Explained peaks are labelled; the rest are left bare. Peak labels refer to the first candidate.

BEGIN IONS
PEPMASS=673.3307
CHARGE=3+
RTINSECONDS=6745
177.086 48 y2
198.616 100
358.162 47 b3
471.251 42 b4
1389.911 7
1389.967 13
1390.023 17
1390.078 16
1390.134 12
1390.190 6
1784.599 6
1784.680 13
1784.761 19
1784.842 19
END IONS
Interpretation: LEDLLPLSFGPDQMGVESA
Confidence: 0.60
Measured neutral mass: 2016.970 Da

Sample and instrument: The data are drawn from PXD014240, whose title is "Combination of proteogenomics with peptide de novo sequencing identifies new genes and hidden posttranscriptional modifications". Sample origin: Sordaria macrospora. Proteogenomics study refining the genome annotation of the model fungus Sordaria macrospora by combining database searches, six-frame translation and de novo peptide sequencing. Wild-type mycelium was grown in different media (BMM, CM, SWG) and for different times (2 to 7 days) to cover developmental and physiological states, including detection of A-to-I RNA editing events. Experimental condition: strain: R19027 (wild type); genotype: wild type; genome: PRJNA391581; material: mycelium; time: 7 days; medium: BMM liquid medium; method: trypsin digestion, pH 8. Proteins were cut into peptides with trypsin.